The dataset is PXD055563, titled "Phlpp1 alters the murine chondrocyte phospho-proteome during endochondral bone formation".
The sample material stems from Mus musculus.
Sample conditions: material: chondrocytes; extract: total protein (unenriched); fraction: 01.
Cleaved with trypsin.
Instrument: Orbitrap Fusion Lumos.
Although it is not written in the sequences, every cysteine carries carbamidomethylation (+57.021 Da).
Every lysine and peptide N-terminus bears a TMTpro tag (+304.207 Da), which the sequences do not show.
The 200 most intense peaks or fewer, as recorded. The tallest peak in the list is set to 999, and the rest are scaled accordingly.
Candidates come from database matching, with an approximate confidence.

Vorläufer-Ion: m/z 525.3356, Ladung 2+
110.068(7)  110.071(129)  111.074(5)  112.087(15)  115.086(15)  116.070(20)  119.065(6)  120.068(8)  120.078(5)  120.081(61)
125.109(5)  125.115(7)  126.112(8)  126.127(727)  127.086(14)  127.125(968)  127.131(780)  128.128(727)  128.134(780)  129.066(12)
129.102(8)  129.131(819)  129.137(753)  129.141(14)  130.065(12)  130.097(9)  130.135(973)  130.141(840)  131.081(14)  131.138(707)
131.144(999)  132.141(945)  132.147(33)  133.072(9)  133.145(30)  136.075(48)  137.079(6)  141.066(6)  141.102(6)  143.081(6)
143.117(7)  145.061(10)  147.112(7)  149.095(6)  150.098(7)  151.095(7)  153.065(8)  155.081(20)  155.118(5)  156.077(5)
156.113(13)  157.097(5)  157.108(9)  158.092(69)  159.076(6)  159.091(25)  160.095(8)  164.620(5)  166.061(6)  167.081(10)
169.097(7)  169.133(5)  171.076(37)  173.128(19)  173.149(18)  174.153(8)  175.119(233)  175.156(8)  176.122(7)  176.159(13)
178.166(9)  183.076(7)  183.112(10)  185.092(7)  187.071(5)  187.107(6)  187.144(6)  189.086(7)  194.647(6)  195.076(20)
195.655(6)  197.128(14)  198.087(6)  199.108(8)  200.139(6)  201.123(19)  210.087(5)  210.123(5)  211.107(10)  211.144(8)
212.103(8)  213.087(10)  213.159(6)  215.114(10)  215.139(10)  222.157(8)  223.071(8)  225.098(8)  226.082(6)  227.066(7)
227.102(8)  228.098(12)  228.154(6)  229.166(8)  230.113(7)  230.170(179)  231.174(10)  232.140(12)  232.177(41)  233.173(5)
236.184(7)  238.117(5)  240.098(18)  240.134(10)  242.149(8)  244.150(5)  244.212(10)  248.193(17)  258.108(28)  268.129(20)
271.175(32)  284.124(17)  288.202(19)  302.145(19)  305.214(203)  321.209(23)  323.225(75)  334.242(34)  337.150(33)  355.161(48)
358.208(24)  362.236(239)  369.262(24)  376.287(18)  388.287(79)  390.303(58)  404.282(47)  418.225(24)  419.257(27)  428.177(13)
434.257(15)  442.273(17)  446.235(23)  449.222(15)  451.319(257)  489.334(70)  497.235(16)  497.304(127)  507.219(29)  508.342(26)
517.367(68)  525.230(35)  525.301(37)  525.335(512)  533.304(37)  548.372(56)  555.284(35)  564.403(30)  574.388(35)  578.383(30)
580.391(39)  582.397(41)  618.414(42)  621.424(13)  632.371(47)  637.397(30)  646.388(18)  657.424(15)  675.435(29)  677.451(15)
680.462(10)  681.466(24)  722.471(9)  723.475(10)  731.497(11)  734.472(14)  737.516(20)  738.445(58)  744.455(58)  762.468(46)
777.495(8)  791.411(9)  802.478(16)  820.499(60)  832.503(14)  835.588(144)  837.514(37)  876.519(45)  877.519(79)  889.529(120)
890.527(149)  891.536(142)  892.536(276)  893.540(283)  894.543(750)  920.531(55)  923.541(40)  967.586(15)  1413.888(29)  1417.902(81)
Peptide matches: {"LVGTSLR": "90%"}
Molecular formula: C40[13C]7H85N11[15N]2O13
Calculated monoisotopic mass: 1048.6565 Da
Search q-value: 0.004
Taxon: Mus musculus
Fragment assignments:
* 175.12 = y(1)
* 288.20 = y(2)
* 533.30 = y(5)
* 632.37 = y(6)
* 517.37 = b(2)
* 574.39 = b(3)
* 675.44 = b(4)
* 762.47 = b(5)
* 157.11 = y(1)-H2O
* 158.09 = y(1)-NH3
* 271.18 = y(2)-NH3
* 358.21 = y(3)-NH3
* 657.42 = b(4)-H2O
* 744.46 = b(5)-H2O
* 390.30 = a(1)
* 734.47 = a(5)
* 525.34 = precursor^2+
* 112.09 = immonium R-NH3
* 305.21 = intact tag
* 126.13 = tag reporter
* 127.13 = tag reporter
* 127.13 = tag reporter
* 128.13 = tag reporter
* 128.13 = tag reporter
* 129.13 = tag reporter
* 129.14 = tag reporter
* 129.14 = tag reporter
* 130.14 = tag reporter
* 130.14 = tag reporter
* 131.14 = tag reporter
* 131.14 = tag reporter
* 132.14 = tag reporter
* 132.15 = tag reporter
* 133.15 = tag reporter
* 176.12 = y(1) isotope